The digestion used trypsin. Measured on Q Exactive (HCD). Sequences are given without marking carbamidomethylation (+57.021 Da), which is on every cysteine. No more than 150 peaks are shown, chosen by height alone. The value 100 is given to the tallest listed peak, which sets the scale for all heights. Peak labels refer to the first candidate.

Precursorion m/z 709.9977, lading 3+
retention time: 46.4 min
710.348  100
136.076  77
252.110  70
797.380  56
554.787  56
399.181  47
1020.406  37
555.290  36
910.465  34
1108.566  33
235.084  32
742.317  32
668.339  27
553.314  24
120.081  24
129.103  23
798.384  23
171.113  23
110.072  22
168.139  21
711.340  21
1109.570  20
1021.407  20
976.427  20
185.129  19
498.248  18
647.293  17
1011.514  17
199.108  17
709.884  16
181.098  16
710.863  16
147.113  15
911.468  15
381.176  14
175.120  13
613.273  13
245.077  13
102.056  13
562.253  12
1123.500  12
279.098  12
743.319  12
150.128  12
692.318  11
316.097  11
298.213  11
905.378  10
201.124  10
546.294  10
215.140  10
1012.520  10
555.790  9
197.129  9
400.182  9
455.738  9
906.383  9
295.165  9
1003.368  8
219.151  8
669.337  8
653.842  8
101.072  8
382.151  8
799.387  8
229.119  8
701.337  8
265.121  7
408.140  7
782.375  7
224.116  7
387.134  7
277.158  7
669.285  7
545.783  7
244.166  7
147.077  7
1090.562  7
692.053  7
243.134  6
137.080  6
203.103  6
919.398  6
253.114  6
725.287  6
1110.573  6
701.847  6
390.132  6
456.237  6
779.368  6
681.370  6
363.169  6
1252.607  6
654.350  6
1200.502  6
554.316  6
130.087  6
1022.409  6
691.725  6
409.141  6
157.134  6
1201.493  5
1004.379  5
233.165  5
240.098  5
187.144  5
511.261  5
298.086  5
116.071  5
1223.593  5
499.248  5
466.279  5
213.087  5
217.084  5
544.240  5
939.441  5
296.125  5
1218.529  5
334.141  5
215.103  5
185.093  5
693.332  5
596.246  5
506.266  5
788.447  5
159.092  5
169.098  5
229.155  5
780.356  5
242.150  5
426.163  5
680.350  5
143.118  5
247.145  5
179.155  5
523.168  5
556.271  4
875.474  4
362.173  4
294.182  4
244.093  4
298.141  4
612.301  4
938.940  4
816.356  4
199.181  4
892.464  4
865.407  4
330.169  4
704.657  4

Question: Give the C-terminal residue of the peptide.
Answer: K, lysine.

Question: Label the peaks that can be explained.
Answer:
y1+ +K: 147.113
y3+ +YR: 466.279
y4+ +S: 553.314
y4++: 277.158
y5+ +D: 668.339
y6+ +E: 797.380
y7+ +I: 910.465
y7++: 455.738
y8+ +T: 1011.514
y8++: 506.266
y9+ +P: 1108.566
y9++: 554.787
y10+ +D: 1223.593
y10++: 612.301
y14++: 865.407
y15++ +F: 938.940
b2+ +NH: 252.110
b3+ +F: 399.181
b4+ +V: 498.248
b5+ +D: 613.273
b6+ +E: 742.317
b7+ +Y: 905.378
b8+ +D: 1020.406
y1-H2O+: 129.103
y1-NH3+: 130.087
y6-H2O+: 779.368
y6-NH3+: 780.356
y9-H2O+: 1090.562
y9-H2O++: 545.783
b2-NH3+: 235.084
b3-NH3+: 382.151
b5-NH3+: 596.246
b6-NH3+: 725.287
b10-H2O+: 1200.502
a2+: 224.116
int(PT-CO): 171.113
int(PT-H2O): 181.098
int(DP-CO): 185.093
int(TI-CO): 187.144
int(TI-H2O): 197.129
int(PT): 199.108
int(DP): 213.087
int(VD): 215.103
int(TI): 215.140
int(DE-CO): 217.084
int(FV-CO): 219.151
int(IE): 243.134
int(DE): 245.077
int(FV): 247.145
int(YD): 279.098
int(FVD): 362.173
int(DEY-H2O): 390.132
int(DEY): 408.140
int(DEYD): 523.168
E immonium: 102.056
H immonium: 110.072
F immonium: 120.081
Y immonium: 136.076
Y immonium 13C: 137.080
b2+ 13C: 253.114
b3+ 13C: 400.182
y7++ 13C: 456.237
b4+ 13C: 499.248
y4+ 13C: 554.316
y9++ 13C: 555.290
y9++ 13C2: 555.790
y5+ 13C: 669.337
b6+ 13C: 743.319
y6+ 13C: 798.384
y6+ 13C2: 799.387
b7+ 13C: 906.383
y7+ 13C: 911.468
y15++ 13C: 939.441
y8+ 13C: 1012.520
b8+ 13C: 1021.407
b8+ 13C2: 1022.409
y9+ 13C: 1109.570
y9+ 13C2: 1110.573

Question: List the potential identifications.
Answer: NHFVDEYDPTIEDSYRK (confidence 99%)

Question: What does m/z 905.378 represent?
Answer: The peak at m/z 905.378 is assigned to b7+, which represents the first 7 residues (NHFVDEY), charge 1+.